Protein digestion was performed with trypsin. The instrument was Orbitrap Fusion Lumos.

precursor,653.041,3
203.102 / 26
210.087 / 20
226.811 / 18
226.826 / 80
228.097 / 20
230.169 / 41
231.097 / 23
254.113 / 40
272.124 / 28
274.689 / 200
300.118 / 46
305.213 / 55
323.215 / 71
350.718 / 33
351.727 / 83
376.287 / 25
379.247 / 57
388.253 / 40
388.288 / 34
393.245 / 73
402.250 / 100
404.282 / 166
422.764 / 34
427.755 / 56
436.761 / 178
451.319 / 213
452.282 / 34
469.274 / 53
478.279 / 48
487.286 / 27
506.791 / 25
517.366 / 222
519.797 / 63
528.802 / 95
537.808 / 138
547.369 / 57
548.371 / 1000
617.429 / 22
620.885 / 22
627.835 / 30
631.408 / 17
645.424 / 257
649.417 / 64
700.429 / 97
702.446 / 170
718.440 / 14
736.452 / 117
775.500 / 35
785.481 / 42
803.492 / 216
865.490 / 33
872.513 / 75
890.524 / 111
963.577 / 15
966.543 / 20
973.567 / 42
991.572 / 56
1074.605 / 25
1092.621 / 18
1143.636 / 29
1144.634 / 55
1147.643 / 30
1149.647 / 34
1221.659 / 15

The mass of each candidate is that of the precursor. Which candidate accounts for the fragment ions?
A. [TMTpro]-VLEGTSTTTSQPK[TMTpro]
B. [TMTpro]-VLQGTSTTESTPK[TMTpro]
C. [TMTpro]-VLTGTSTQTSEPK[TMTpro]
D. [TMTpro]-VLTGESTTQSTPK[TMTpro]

Result: B, [TMTpro]-VLQGTSTTESTPK[TMTpro].

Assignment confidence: almost certain
Explained peaks:
203.102  int. TT
231.097  int. TE
274.689  y2^2
305.213  whole tag
376.287  a1
404.282  b1
451.319  y1
517.366  b2
548.371  y2
617.429  a3
631.408  y3-H2O
645.424  b3
649.417  y3
702.446  b4
718.440  y4-H2O
736.452  y4
775.500  a5
785.481  b5-H2O
803.492  b5
865.490  y5
872.513  b6-H2O
890.524  b6
963.577  a7
966.543  y6
973.567  b7-H2O
991.572  b7
1074.605  b8-H2O
1092.621  b8
1221.659  b9